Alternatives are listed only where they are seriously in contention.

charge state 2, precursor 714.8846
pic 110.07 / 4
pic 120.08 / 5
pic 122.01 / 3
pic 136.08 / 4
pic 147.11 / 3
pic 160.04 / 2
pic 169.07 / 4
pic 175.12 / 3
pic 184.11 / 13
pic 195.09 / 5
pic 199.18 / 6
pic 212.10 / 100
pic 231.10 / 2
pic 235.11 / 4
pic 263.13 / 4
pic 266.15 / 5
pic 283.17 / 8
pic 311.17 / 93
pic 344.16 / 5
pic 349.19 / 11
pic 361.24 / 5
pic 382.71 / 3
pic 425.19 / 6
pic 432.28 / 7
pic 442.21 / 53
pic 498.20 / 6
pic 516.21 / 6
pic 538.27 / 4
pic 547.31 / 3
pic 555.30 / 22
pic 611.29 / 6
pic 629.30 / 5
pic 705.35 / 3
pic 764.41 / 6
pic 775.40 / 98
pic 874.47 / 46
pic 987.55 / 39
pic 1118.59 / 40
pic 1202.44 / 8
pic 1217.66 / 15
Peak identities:
147.11: y1
184.11: a2
212.10: b2
311.17: b3
361.24: y3
425.19: b4-NH3
432.28: y4
442.21: b4
516.21: internal PMDAT
538.27: b5-NH3
547.31: y5
555.30: b5
629.30: internal PMDATI
775.40: y7
874.47: y8
987.55: y9
1118.59: y10
1217.66: y11
Suggested sequence: [+26.0157]-ANVMLVPMDATIK (fairly confident)
Modified residues: an acetaldehyde adduct on the N-terminus
Monoisotopic mass: 1427.7516 Da
Share of listed intensity explained: 84%
Cleavages seen: 9 of 12
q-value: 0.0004
Source protein: SCP domain-containing protein (HPBE_LOCUS19705, A0A183GC37)
Position in protein: 102-114
Residues whose order the peaks leave open: A1-N2, P7-M8, T11-I12

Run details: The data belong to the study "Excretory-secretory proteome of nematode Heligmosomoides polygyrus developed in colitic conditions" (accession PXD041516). Species of origin: Heligmosomoides polygyrus bakeri. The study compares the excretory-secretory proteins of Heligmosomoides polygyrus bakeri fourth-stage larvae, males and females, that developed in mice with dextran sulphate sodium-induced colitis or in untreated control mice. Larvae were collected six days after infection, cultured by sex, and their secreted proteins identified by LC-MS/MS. Recorded for this sample: material: excretory-secretory products; time: L4 stage (6 days post infection). The sample was digested using trypsin. These spectra were measured on LTQ Orbitrap Elite.